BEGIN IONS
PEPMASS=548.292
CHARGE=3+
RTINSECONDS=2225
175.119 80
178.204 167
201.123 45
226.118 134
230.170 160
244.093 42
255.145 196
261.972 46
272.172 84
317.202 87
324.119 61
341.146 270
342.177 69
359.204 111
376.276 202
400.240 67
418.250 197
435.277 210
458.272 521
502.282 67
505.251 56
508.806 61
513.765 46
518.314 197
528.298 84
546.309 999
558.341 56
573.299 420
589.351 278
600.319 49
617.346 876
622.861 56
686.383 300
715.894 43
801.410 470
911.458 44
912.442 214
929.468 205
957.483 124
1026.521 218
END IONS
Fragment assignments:
175.12: y1
226.12: int(PQ)
230.17: intact tag
244.09: int(QD)
255.15: y2-NH3
272.17: y2
317.20: b1
341.15: int(PQD)
342.18: y3-NH3
359.20: y3
400.24: b2-H2O
418.25: b2
458.27: y4
505.25: y9-NH3^2
513.77: y9^2
518.31: a3
528.30: b3-H2O
546.31: b3
573.30: y5
589.35: a4
600.32: b4-NH3
617.35: b4
686.38: y6
801.41: y7
911.46: y8-H2O
912.44: y8-NH3
929.47: y8
957.48: b7
1026.52: y9
Best candidate: [+229.1629]-STQAPQDIDVSPR
ID confidence: 0.99
Other candidates: none in contention
Mods: a TMT 6/10/11-plex tag on the N-terminus; Chemical formula: C66[13C]4H116N19[15N]O25; Calculated mass: 1641.8525 Da; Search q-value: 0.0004; Protein's organism: Mus musculus

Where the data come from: The specimen is from Mus musculus. Enzymatic digestion was performed using trypsin. The instrument in this experiment was Orbitrap Fusion Lumos; ions were fragmented by HCD.